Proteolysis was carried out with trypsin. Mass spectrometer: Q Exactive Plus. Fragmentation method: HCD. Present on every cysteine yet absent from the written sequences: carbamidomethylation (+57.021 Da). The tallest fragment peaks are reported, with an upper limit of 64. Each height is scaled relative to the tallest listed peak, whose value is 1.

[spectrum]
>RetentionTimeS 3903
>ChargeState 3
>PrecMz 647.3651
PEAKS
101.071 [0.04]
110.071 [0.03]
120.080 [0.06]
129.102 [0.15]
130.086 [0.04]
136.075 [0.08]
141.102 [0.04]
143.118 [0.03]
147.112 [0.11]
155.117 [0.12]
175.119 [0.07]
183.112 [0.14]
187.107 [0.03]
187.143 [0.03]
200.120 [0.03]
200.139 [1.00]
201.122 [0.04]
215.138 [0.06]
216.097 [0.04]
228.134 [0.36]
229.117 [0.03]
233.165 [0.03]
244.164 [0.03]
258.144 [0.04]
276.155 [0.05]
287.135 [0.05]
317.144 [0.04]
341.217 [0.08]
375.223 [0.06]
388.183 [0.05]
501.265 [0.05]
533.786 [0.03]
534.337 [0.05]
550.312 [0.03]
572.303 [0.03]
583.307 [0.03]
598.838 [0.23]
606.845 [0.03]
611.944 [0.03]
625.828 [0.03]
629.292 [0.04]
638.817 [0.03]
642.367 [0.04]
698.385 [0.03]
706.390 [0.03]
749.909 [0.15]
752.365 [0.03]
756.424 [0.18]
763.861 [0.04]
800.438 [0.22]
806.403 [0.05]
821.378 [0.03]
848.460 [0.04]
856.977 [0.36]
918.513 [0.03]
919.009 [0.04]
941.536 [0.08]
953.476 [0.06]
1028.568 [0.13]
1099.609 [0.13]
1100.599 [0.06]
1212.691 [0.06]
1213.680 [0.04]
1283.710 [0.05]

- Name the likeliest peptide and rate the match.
  NILTSQALASGKPANVVEK
Conf.: almost certain

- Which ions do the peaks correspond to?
  Imm-Q = 101.071, y1-H2O = 129.102, y1-NH3 = 130.086, y1 = 147.112, internal LT-CO = 187.143, a2 = 200.139, internal VE-CO = 201.122, internal LT = 215.138, internal SQ = 216.097, b2 = 228.134, internal VE = 229.117, y2-H2O = 258.144, y2 = 276.155, internal SQA = 287.135, internal TSQ = 317.144, b3 = 341.217, y3 = 375.223, internal TSQA = 388.183, y11²⁺ = 550.312, y12²⁺ = 606.845, y13²⁺ = 642.367, y14²⁺ = 706.390, y15²⁺ = 749.909, y7 = 756.424, y16²⁺ = 800.438, y17-NH3²⁺ = 848.460, y17²⁺ = 856.977, y9 = 941.536, y10 = 1028.568, y11 = 1099.609, y12 = 1212.691

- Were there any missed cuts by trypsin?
  The peptide contains none.

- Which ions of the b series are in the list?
  b2 and b3.

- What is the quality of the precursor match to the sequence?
  Calculated m/z: 647.3652; error: -0.2 ppm.

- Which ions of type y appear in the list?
  y1, y2, y3, y7, y9, y10, y11, y12, y13, y14, y15, y16 and y17.